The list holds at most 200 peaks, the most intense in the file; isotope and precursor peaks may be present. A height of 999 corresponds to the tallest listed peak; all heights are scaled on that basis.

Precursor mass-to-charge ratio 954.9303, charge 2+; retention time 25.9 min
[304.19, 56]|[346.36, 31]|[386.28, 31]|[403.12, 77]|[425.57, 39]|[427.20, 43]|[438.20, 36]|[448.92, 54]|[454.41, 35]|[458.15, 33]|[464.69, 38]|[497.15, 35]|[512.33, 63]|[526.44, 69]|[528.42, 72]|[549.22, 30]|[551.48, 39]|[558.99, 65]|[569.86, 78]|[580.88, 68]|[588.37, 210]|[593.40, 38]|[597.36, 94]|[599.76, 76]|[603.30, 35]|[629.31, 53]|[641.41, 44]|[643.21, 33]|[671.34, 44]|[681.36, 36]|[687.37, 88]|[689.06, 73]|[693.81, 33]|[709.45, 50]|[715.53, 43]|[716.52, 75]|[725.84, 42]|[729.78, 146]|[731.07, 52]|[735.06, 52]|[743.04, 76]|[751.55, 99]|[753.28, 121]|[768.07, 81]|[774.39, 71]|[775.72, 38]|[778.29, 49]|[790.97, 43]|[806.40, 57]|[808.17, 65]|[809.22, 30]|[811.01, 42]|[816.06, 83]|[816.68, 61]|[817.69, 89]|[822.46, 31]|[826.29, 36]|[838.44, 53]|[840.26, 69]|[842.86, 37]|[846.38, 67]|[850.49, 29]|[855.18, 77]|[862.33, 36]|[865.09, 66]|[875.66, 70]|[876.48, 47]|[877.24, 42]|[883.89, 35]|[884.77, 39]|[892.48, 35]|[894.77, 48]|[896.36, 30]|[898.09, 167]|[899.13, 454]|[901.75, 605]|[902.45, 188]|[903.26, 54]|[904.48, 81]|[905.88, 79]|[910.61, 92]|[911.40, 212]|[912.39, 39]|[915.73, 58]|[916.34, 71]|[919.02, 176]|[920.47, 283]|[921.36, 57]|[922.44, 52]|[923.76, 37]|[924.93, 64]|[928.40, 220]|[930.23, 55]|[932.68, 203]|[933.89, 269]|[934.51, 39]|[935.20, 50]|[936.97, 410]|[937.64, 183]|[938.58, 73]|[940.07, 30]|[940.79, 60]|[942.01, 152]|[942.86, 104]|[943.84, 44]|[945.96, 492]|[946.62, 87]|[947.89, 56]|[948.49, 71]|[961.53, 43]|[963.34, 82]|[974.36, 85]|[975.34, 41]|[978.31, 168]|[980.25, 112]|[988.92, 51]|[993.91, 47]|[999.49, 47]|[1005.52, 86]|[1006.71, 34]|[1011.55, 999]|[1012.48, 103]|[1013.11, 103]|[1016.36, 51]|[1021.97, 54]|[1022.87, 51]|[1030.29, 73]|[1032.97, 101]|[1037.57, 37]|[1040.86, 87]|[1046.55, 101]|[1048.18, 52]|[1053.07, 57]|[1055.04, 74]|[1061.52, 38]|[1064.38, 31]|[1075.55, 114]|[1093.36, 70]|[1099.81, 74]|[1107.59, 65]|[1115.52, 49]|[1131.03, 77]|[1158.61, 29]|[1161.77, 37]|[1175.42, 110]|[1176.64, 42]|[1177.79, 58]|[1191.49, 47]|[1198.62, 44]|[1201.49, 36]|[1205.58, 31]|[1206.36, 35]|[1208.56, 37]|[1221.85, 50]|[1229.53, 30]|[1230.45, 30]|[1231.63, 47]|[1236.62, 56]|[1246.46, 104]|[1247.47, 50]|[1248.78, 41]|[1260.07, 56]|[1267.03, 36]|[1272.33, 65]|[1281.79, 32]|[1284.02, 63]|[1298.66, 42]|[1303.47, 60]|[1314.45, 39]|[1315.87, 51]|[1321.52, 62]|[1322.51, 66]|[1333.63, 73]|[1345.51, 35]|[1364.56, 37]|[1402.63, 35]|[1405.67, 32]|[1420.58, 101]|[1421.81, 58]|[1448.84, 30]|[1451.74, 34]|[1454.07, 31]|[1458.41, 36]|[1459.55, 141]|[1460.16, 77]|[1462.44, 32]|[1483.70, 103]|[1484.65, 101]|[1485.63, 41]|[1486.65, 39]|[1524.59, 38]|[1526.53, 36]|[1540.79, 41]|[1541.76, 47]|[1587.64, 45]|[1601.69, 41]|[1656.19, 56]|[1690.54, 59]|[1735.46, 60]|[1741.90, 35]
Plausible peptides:
- VMEESSAETEEVNAVER	0.99
Theoretical neutral mass: 1907.8419 Da
Precursor mass error: +2.2 ppm
Share of listed intensity explained: 12%
Observed mass: 1907.846 Da
Fragment assignments:
y2 304.19
y3 403.12
y5 588.37
y6 687.37
y8-17 928.40
p-18^2 945.96
y9 1046.55
b10 1093.36
y10 1175.42
y11 1246.46
y11 13C 1247.47
b12-18 1303.47
b12 1321.52
y12 1333.63
y13-18 1402.63
y13 1420.58
b15-18 1587.64

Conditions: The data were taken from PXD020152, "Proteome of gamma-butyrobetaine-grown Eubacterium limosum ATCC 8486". Origin (species): Eubacterium limosum. Proteolytic enzyme: trypsin. Spectra from Orbitrap Fusion. Fragments were measured at unit resolution, so match them within 0.5 m/z.